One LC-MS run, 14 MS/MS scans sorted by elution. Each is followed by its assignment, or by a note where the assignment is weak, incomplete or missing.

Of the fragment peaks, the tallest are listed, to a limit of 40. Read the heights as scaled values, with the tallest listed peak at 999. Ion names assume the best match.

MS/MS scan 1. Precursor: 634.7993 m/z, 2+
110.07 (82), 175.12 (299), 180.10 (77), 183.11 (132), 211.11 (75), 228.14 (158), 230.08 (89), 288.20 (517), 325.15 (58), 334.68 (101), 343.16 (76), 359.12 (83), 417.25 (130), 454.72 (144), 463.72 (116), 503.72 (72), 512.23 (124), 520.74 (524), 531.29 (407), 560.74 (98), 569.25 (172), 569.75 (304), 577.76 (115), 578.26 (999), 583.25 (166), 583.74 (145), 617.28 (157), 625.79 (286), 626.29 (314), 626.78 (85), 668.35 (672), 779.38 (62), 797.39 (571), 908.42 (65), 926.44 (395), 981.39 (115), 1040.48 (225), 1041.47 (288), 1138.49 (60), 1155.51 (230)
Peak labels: 175.12 -> y(1)+ +R | 288.20 -> y(2)+ +L | 417.25 -> y(3)+ +E | 531.29 -> y(4)+ +N | 668.35 -> y(5)+ +H | 334.68 -> y(5)++ | 797.39 -> y(6)+ +E | 926.44 -> y(7)+ +E | 463.72 -> y(7)++ | 1041.47 -> y(8)+ +N[Deamidated] | 1155.51 -> y(9)+ +N | 578.26 -> y(9)++ | 228.14 -> b(2)+ +LN | 343.16 -> b(3)+ +N[Deamidated] | 981.39 -> b(8)+ | 779.38 -> y(6)-H2O+ | 908.42 -> y(7)-H2O+ | 454.72 -> y(7)-H2O++ | 512.23 -> y(8)-H2O++ | 1138.49 -> y(9)-NH3+ | 569.25 -> y(9)-H2O++ | 569.75 -> y(9)-NH3++ | 211.11 -> b(2)-NH3+ | 325.15 -> b(3)-H2O+ | 625.79 -> parent-H2O++ | 626.29 -> parent-NH3++ | 230.08 -> NN[Deamidated] internal | 359.12 -> NN[Deamidated]E internal | 110.07 -> H immonium
Top hit: LNN[Deamidated]EEHNELR
Confidence: 0.95
Also possible: LN[Deamidated]NEEHNELR (prob. 0.05)
The site of the modification is ambiguous.
Elemental formula: C51H81N17O21
Precursor error: +3.7 ppm
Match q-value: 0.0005

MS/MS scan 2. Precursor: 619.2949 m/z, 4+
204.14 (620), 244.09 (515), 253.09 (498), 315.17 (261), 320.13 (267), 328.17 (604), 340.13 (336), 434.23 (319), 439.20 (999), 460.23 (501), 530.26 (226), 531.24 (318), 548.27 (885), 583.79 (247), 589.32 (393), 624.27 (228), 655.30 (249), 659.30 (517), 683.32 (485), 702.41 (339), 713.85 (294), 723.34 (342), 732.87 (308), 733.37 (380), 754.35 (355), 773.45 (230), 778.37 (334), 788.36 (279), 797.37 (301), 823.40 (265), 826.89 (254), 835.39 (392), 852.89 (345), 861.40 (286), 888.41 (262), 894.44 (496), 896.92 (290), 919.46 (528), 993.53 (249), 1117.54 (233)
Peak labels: no assignments
Top hit: no peptide assigned

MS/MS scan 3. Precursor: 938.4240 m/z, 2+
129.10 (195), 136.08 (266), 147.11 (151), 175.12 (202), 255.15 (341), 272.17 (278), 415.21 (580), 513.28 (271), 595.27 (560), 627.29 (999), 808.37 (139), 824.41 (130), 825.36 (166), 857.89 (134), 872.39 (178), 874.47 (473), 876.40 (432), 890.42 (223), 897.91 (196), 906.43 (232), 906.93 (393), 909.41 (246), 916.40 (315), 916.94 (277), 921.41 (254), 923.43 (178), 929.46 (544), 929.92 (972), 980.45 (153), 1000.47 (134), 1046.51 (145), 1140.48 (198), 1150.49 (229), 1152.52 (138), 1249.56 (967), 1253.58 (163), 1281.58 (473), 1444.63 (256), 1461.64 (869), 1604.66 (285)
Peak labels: 175.12 -> y(1)+ +R | 272.17 -> y(2)+ +P | 595.27 -> y(4)+ +YC[Carbamidomethyl] | 825.36 -> y(6)+ +TE | 1150.49 -> y(9)+ +D[Dehydrated]DI | 1249.56 -> y(10)+ +V | 1461.64 -> y(12)+ +PD | 415.21 -> b(4)+ | 627.29 -> b(6)+ +PD | 1152.52 -> b(11)+ | 1281.58 -> b(12)+ +E | 1444.63 -> b(13)+ +Y | 1604.66 -> b(14)+ +C[Carbamidomethyl] | 255.15 -> y(2)-NH3+ | 921.41 -> y(7)-NH3+ | 857.89 -> y(14)-NH3++ | 1253.58 -> a(12)+ | 929.92 -> parent-NH3++ | 136.08 -> Y immonium
Top hit: SGNRPDVD[Dehydrated]DITEYC[Carbamidomethyl]PR
Confidence: 0.40
Also possible: SGNRPDVDD[Dehydrated]ITEYC[Carbamidomethyl]PR (prob. 0.40)
The site of the modification is ambiguous.

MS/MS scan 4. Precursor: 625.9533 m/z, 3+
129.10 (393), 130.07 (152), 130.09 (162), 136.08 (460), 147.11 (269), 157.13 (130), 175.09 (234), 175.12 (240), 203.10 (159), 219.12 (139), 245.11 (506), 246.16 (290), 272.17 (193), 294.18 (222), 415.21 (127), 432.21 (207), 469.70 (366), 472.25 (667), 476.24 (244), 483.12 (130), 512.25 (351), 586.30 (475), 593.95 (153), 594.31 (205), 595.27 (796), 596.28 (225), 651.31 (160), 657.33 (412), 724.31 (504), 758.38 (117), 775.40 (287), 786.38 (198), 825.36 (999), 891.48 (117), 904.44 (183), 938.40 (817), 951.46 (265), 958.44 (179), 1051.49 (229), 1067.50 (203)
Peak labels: 175.12 -> y(1)+ +R | 272.17 -> y(2)+ +P | 432.21 -> y(3)+ +C[Carbamidomethyl] | 595.27 -> y(4)+ +Y | 724.31 -> y(5)+ +E | 825.36 -> y(6)+ +T | 415.21 -> b(4)+ | 938.40 -> b(9)+ | 469.70 -> b(9)++ | 1051.49 -> b(10)+ +I | 136.08 -> Y immonium
Top hit: SGNRPD[Dehydrated]VDDITEYC[Carbamidomethyl]PR
Confidence: 0.30
Also possible: SGNRPDVD[Dehydrated]DITEYC[Carbamidomethyl]PR (prob. 0.30); SGNRPDVDD[Dehydrated]ITEYC[Carbamidomethyl]PR (prob. 0.30)
The site of the modification is ambiguous.

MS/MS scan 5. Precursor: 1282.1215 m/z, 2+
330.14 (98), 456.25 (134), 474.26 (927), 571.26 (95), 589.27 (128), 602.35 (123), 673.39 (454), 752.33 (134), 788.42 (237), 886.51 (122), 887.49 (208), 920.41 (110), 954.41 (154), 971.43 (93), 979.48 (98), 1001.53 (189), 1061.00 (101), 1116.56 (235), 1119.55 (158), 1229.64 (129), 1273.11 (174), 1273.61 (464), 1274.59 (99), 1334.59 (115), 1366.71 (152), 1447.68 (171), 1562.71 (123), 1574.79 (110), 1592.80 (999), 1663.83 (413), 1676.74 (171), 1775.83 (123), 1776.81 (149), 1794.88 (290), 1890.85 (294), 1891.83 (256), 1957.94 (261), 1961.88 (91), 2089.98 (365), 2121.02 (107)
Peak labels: 474.26 -> y(4)+ | 602.35 -> y(5)+ +K | 673.39 -> y(6)+ +A | 788.42 -> y(7)+ +N[Deamidated] | 887.49 -> y(8)+ +V | 1116.56 -> y(10)+ +ND | 1229.64 -> y(11)+ +L | 1366.71 -> y(12)+ +H | 1592.80 -> y(14)+ +PE | 1663.83 -> y(15)+ +A | 1794.88 -> y(16)+ +M | 1957.94 -> y(17)+ +Y | 979.48 -> y(17)++ | 2121.02 -> y(18)+ +Y | 1061.00 -> y(18)++ | 330.14 -> b(4)+ | 971.43 -> b(9)+ | 1334.59 -> b(12)+ +PEH | 1447.68 -> b(13)+ +L | 1676.74 -> b(15)+ +ND | 1775.83 -> b(16)+ +V | 1890.85 -> b(17)+ +N[Deamidated] | 1961.88 -> b(18)+ +A | 2089.98 -> b(19)+ +K | 456.25 -> y(4)-H2O+ | 1574.79 -> y(14)-H2O+ | 589.27 -> b(6)-NH3+ | 752.33 -> b(7)-NH3+ | 954.41 -> b(9)-NH3+ | 1273.11 -> parent-H2O++ | 1273.61 -> parent-NH3++
Top hit: NGGTLYYMAPEHLNDVN[Deamidated]AKPTEK
Confidence: 0.90
Also possible: NGGTLYYMAPEHLN[Deamidated]DVNAKPTEK (prob. 0.05)
The site of the modification is ambiguous.
Elemental formula: C112H171N29O38S
Precursor error: +8.7 ppm

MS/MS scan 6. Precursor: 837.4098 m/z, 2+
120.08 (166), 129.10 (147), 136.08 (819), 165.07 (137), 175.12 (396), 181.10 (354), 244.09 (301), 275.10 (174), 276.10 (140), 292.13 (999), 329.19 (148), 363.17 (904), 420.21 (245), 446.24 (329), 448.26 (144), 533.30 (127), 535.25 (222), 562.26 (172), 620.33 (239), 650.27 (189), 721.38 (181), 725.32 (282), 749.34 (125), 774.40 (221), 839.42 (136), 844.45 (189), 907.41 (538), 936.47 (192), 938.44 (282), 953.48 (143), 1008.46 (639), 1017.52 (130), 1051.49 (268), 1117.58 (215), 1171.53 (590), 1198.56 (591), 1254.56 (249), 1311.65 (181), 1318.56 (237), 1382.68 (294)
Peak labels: 420.21 -> y(3)+ +TD[Carbamidomethyl]K | 533.30 -> y(4)+ +L | 620.33 -> y(5)+ +S | 721.38 -> y(6)+ +T | 936.47 -> y(8)+ +NT | 1051.49 -> y(9)+ +D | 1198.56 -> y(10)+ +F | 1311.65 -> y(11)+ +I | 1382.68 -> y(12)+ +A | 292.13 -> b(2)+ +YQ | 363.17 -> b(3)+ +A | 129.10 -> y(1)-H2O+ | 275.10 -> b(2)-NH3+ | 120.08 -> F immonium | 136.08 -> Y immonium
Top hit: YQAIFDNTTSLTD[Carbamidomethyl]K
Confidence: 0.70

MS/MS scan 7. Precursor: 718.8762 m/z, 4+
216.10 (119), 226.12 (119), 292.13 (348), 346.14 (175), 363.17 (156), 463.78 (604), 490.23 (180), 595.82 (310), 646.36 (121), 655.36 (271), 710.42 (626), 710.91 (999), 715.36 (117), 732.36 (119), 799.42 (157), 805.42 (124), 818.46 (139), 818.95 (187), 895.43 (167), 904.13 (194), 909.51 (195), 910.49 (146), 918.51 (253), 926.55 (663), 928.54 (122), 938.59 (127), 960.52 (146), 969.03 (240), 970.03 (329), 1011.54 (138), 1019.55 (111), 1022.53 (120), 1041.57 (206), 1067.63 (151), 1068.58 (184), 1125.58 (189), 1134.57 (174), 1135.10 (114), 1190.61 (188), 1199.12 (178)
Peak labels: 926.55 -> y(8)+ | 463.78 -> y(8)++ | 1041.57 -> y(9)+ +D | 646.36 -> y(11)++ +HL | 710.42 -> y(12)++ +K | 818.46 -> y(14)++ +TD | 918.51 -> y(16)++ +SL | 969.03 -> y(17)++ +T | 1019.55 -> y(18)++ +T | 1125.58 -> y(20)++ +DN[Ammonia-loss] | 1199.12 -> y(21)++ +F | 292.13 -> b(2)+ +YQ | 363.17 -> b(3)+ +A | 909.51 -> y(8)-NH3+ | 960.52 -> y(17)-NH3++ | 1190.61 -> y(21)-NH3++ | 346.14 -> b(3)-NH3+
Top hit: YQAIFDN[Ammonia-loss]TTSLTDKHLDPIRENLGK
Confidence: 0.70

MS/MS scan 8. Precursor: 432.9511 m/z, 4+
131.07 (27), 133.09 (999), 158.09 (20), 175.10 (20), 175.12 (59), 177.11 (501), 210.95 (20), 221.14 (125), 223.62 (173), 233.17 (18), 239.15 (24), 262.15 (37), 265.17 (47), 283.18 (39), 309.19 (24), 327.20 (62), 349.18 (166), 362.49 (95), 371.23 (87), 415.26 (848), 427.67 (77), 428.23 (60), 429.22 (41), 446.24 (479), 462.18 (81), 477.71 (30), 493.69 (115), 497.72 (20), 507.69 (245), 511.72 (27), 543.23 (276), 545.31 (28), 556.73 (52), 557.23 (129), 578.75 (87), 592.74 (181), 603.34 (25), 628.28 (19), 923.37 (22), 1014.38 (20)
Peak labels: 175.12 -> y(1)+ +R | 262.15 -> y(2)+ +S | 349.18 -> y(3)+ +S | 175.10 -> y(3)++ | 446.24 -> y(4)+ +P | 223.62 -> y(4)++ | 545.31 -> y(5)+ +V | 1014.38 -> b(8)+ | 158.09 -> y(1)-NH3+ | 428.23 -> y(4)-H2O+ | 429.22 -> y(4)-NH3+
Top hit: MQSLQLDC[Carbamidomethyl]VAVPSSR + a calcium ion in place of two protons (+37.947 Da) (site open)
Confidence: 0.40

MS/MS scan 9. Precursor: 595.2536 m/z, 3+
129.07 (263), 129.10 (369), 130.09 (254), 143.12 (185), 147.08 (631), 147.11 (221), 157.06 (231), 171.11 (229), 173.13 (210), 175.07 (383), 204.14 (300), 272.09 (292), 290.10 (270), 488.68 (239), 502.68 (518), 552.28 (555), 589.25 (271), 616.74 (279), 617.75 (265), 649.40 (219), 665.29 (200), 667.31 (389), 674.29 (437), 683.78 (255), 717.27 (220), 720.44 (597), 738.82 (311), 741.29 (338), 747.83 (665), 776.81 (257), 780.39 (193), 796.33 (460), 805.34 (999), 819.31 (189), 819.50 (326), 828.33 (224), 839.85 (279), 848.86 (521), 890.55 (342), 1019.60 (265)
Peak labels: 147.11 -> y(1)+ +K | 204.14 -> y(2)+ +G | 552.28 -> y(6)+ | 667.31 -> y(7)+ +D | 780.39 -> y(8)+ +L | 617.75 -> y(12)++ | 674.29 -> y(13)++ +L | 747.83 -> y(14)++ +F | 805.34 -> y(15)++ +D | 848.86 -> y(16)++ +S | 175.07 -> b(2)+ +SS | 290.10 -> b(3)+ +D | 129.10 -> y(1)-H2O+ | 130.09 -> y(1)-NH3+ | 665.29 -> y(13)-H2O++ | 738.82 -> y(14)-H2O++ | 796.33 -> y(15)-H2O++ | 839.85 -> y(16)-H2O++ | 157.06 -> b(2)-H2O+ | 272.09 -> b(3)-H2O+ | 147.08 -> a(2)+ | 589.25 -> parent-H2O+++
Top hit: SSDFLESAELDSGGFGK with a calcium ion in place of two protons (+37.947 Da); the site is not settled
Confidence: 0.90

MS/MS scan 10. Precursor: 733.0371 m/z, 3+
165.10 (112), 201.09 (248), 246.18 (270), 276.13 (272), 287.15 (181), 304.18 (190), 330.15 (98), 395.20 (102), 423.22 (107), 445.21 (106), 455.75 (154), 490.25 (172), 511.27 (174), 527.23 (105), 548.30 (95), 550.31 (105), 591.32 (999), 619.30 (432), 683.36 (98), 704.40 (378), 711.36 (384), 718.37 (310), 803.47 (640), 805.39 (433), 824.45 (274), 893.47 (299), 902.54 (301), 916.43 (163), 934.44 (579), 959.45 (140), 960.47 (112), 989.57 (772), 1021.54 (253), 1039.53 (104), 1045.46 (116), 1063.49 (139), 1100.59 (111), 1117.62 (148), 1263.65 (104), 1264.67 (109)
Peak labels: 246.18 -> y(2)+ +VK | 490.25 -> y(4)+ +ED | 619.30 -> y(5)+ +E | 718.37 -> y(6)+ +V | 805.39 -> y(7)+ +S | 934.44 -> y(8)+ +E | 1063.49 -> y(9)+ +E | 304.18 -> b(2)+ +FR | 548.30 -> b(4)+ +PF | 711.36 -> b(5)+ +Y | 824.45 -> b(6)+ +L | 893.47 -> b(7)+ +S[Dehydrated] | 1021.54 -> b(8)+ +Q | 511.27 -> b(8)++ | 1263.65 -> b(10)+ +LE | 916.43 -> y(8)-H2O+ | 1045.46 -> y(9)-H2O+ | 287.15 -> b(2)-NH3+ | 1264.67 -> b(10)+ iso1
Top hit: FRPFYLS[Dehydrated]QLEESVEEDVK
Confidence: 0.90
Elemental formula: C101H149N23O32
Precursor error: +7.1 ppm
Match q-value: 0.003

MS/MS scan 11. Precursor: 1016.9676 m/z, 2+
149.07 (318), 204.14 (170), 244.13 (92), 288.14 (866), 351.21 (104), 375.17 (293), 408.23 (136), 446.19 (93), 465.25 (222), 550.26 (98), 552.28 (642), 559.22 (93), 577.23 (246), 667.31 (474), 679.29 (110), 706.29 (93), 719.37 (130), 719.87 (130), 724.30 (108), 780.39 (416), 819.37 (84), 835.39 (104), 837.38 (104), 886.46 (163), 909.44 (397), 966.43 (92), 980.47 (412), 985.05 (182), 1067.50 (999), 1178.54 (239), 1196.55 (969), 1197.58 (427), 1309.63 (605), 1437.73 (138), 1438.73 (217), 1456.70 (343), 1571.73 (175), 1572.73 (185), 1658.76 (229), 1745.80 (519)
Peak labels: 204.14 -> y(2)+ +GK | 351.21 -> y(3)+ +F | 408.23 -> y(4)+ +G | 465.25 -> y(5)+ +G | 552.28 -> y(6)+ +S | 667.31 -> y(7)+ +D | 780.39 -> y(8)+ +L | 909.44 -> y(9)+ +E | 980.47 -> y(10)+ +A | 1067.50 -> y(11)+ +S | 1196.55 -> y(12)+ +E | 1309.63 -> y(13)+ +L | 1456.70 -> y(14)+ +F | 1571.73 -> y(15)+ +D | 1658.76 -> y(16)+ +S | 1745.80 -> y(17)+ +S | 288.14 -> b(2)+ +MK[Formyl] | 375.17 -> b(3)+ +S | 577.23 -> b(5)+ +SD | 724.30 -> b(6)+ +F | 837.38 -> b(7)+ +L | 966.43 -> b(8)+ +E | 1178.54 -> y(12)-H2O+ | 559.22 -> b(5)-H2O+ | 706.29 -> b(6)-H2O+ | 819.37 -> b(7)-H2O+ | 244.13 -> K[Formyl]S internal | 1572.73 -> y(15)+ iso1
Top hit: MK[Formyl]SSDFLESAELDSGGFGK
Confidence: 0.90
Elemental formula: C87H133N21O33S
Precursor error: +5.5 ppm

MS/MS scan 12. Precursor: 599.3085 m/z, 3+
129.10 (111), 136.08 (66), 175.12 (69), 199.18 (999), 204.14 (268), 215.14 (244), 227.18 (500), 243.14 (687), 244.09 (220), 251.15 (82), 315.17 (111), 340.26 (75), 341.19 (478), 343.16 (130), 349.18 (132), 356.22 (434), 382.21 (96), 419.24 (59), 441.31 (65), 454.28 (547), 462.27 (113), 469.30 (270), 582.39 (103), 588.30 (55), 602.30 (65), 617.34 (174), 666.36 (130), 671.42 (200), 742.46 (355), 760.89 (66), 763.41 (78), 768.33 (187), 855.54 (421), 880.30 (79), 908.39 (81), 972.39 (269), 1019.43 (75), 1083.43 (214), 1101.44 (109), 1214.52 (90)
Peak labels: 204.14 -> y(2)+ +GK | 341.19 -> y(3)+ +H | 454.28 -> y(4)+ +L | 617.34 -> y(5)+ +Y | 768.33 -> y(6)+ +C[Trioxidation] | 972.39 -> y(8)+ +GM[Oxidation] | 1101.44 -> y(9)+ +E | 1214.52 -> y(10)+ +I | 227.18 -> b(2)+ +II | 340.26 -> b(3)+ +L | 469.30 -> b(4)+ +E | 582.39 -> b(5)+ +I | 129.10 -> y(1)-H2O+ | 908.39 -> y(8)-CH4SO+ | 1083.43 -> y(9)-H2O+ | 199.18 -> a(2)+ | 215.14 -> LE-CO internal | 243.14 -> LE internal | 251.15 -> LH internal | 356.22 -> ILE internal | 136.08 -> Y immonium
Top hit: IILEIIEGM[Oxidation]C[Trioxidation]YLHGK
Confidence: 0.90
Elemental formula: C79H130N18O25S2
Precursor error: +7.8 ppm
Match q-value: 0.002

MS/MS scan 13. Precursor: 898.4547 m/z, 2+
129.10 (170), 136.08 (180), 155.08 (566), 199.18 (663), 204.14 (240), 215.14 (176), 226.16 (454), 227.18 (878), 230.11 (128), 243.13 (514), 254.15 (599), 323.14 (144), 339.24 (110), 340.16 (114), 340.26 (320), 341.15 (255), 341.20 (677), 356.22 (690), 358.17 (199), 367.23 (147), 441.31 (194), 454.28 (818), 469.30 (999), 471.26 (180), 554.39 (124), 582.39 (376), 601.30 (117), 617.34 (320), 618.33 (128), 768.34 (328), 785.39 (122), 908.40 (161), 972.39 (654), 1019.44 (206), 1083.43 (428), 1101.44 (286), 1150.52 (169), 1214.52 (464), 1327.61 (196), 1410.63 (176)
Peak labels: 204.14 -> y(2)+ +GK | 341.20 -> y(3)+ +H | 454.28 -> y(4)+ +L | 617.34 -> y(5)+ +Y | 768.34 -> y(6)+ +C[Trioxidation] | 972.39 -> y(8)+ +GM[Oxidation] | 1101.44 -> y(9)+ +E | 1214.52 -> y(10)+ +I | 1327.61 -> y(11)+ +I | 227.18 -> b(2)+ +II | 340.26 -> b(3)+ +L | 469.30 -> b(4)+ +E | 582.39 -> b(5)+ +I | 129.10 -> y(1)-H2O+ | 908.40 -> y(8)-CH4SO+ | 1083.43 -> y(9)-H2O+ | 1150.52 -> y(10)-CH4SO+ | 199.18 -> a(2)+ | 441.31 -> a(4)+ | 215.14 -> LE-CO internal | 243.13 -> LE internal | 356.22 -> ILE internal | 136.08 -> Y immonium
Top hit: IILEIIEGM[Oxidation]C[Trioxidation]YLHGK
Confidence: 0.90
Elemental formula: C79H130N18O25S2
Precursor error: +2.9 ppm
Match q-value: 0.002

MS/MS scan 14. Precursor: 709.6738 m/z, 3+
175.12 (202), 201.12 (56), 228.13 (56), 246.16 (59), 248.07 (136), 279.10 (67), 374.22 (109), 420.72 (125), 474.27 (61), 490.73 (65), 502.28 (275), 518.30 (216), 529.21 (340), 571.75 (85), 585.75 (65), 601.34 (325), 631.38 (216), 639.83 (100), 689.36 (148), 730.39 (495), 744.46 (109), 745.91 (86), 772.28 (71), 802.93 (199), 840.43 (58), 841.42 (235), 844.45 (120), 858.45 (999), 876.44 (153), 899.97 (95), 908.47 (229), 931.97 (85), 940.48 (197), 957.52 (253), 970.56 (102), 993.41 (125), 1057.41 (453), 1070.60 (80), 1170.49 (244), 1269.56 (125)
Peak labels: 175.12 -> y(1)+ +R | 246.16 -> y(2)+ +A | 374.22 -> y(3)+ +Q | 502.28 -> y(4)+ +Q | 601.34 -> y(5)+ +V | 730.39 -> y(6)+ +E | 858.45 -> y(7)+ +Q | 957.52 -> y(8)+ +V | 1070.60 -> y(9)+ +L | 639.83 -> y(11)++ +AD[Cation:Na] | 689.36 -> y(12)++ +V | 745.91 -> y(13)++ +L | 802.93 -> y(14)++ +N | 876.44 -> y(15)++ +M[Oxidation] | 940.48 -> y(16)++ +Q | 248.07 -> b(2)+ +SC[Carbamidomethyl] | 1057.41 -> b(9)+ | 1170.49 -> b(10)+ +L | 1269.56 -> b(11)+ +V | 840.43 -> y(7)-H2O+ | 841.42 -> y(7)-NH3+ | 420.72 -> y(7)-H2O++ | 844.45 -> y(15)-CH4SO++ | 908.47 -> y(16)-CH4SO++ | 931.97 -> y(16)-NH3++ | 993.41 -> b(9)-CH4SO+ | 228.13 -> NL internal
Top hit: SC[Carbamidomethyl]QM[Oxidation]NLVADLVQEVQQAR with a sodium ion in place of a proton (+21.982 Da); the site is not settled
Confidence: 0.90

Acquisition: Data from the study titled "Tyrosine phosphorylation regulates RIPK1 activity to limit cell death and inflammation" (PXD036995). Species sampled: Homo sapiens. The study asks how tyrosine phosphorylation of RIPK1 regulates TNF-induced cell death and inflammation. For the proteomics part, Flag-tagged human RIPK1 was overexpressed in HEK293T cells and immunoprecipitated to identify associated proteins, including candidate kinases, by LC-MS/MS of excised gel bands. Conditions of this sample: strain: HEK293T; material: cells; genotype: overexpression of Flag-tagged human RIPK1; treatment: anti-Flag pull-down of Flag-RIPK1; extract: anti-Flag immunoprecipitate, in-gel tryptic digest. Peptides were generated by digestion with trypsin. The mass spectrometer used was Orbitrap Fusion, with HCD as the fragmentation method.